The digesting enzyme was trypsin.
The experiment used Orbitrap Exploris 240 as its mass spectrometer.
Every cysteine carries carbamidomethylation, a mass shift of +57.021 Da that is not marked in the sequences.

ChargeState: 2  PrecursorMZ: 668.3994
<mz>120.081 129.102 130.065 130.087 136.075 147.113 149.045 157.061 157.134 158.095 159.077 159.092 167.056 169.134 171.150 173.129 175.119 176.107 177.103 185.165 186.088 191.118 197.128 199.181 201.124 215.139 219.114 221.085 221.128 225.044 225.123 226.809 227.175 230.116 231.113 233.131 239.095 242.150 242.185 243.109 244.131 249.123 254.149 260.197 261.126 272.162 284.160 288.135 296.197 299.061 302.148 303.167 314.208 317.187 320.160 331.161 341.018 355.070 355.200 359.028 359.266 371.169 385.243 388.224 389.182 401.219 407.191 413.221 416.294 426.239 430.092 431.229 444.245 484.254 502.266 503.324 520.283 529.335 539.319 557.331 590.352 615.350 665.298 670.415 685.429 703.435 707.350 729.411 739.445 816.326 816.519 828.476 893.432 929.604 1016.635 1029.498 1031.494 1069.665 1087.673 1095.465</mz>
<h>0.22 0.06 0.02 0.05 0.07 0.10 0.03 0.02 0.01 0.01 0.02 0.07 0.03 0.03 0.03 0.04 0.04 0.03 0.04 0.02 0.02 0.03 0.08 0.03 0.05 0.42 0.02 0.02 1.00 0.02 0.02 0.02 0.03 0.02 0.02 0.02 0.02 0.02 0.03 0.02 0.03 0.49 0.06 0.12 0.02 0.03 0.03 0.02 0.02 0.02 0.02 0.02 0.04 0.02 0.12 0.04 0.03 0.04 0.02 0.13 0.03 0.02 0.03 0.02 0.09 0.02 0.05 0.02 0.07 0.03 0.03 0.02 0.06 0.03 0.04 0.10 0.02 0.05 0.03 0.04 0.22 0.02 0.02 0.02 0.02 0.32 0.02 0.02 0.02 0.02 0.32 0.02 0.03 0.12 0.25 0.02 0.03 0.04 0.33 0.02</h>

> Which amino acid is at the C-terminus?
That is lysine (K).

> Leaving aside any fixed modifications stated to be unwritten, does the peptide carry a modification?
No, there is none to report.

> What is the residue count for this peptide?
The peptide has 13 residues.

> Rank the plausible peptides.
TFASLLLSSGVLK
How sure: confident

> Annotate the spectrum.
Imm-F at 120.081 | y1-H2O at 129.102 | y1-NH3 at 130.087 | y1 at 147.113 | AS internal at 159.077 | SL-CO internal at 173.129 | FA-CO internal at 191.118 | LL-CO internal at 199.181 | SL internal at 201.124 | FA internal at 219.114 | a2 at 221.128 | LL internal at 227.175 | b2-H2O at 231.113 | y2-H2O at 242.185 | SGV internal at 244.131 | b2 at 249.123 | ASL-H2O internal at 254.149 | y2 at 260.197 | ASL internal at 272.162 | SLL-H2O internal at 296.197 | b3-H2O at 302.148 | SLL internal at 314.208 | b3 at 320.160 | SSGV internal at 331.161 | y3 at 359.266 | ASLL internal at 385.243 | b4-H2O at 389.182 | b4 at 407.191 | b5-H2O at 502.266 | y5 at 503.324 | y6 at 590.352 | b6-H2O at 615.350 | y7-H2O at 685.429 | y7 at 703.435 | y8 at 816.519 | y9 at 929.604 | y10 at 1016.635 | y11-H2O at 1069.665 | y11 at 1087.673

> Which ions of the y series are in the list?
y1, y2, y3, y5, y6, y7, y8, y9, y10 and y11.

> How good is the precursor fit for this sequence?
Computed m/z 668.3978, giving +2.5 ppm error.

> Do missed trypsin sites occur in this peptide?
None.